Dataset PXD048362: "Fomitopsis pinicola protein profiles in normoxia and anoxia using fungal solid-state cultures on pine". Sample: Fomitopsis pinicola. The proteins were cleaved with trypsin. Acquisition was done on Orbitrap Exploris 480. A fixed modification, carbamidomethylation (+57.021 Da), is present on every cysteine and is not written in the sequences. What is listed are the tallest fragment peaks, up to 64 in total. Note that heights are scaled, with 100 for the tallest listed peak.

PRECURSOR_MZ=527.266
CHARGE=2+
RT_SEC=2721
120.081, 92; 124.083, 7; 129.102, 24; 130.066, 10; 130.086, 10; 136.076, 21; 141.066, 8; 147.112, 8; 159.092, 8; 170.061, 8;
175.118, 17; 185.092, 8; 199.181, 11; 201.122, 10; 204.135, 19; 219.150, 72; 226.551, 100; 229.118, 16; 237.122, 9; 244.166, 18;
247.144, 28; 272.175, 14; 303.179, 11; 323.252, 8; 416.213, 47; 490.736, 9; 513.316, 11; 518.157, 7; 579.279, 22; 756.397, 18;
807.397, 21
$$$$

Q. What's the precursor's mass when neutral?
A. Mass (neutral) 1052.517 Da, computed as (m/z − 1.00728) × 2.

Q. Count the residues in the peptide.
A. It has 9 residues.

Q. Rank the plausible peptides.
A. FVVEYPDGK, secure, 99%

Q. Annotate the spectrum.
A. 147.112 (y1), 204.135 (y2), 416.213 (y4), 579.279 (y5), 807.397 (y7), 247.144 (b2), 129.102 (y1-H2O), 130.086 (y1-NH3), 219.150 (a2), 201.122 (internal VE-CO), 229.118 (internal VE), 120.081 (imm. F), 136.076 (imm. Y)

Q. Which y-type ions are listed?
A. y1, y2, y4, y5 and y7.

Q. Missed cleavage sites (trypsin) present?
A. The peptide contains none.

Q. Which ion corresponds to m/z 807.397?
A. m/z 807.397 is identified as y7, representing the last 7 residues (VEYPDGK), charge 1+.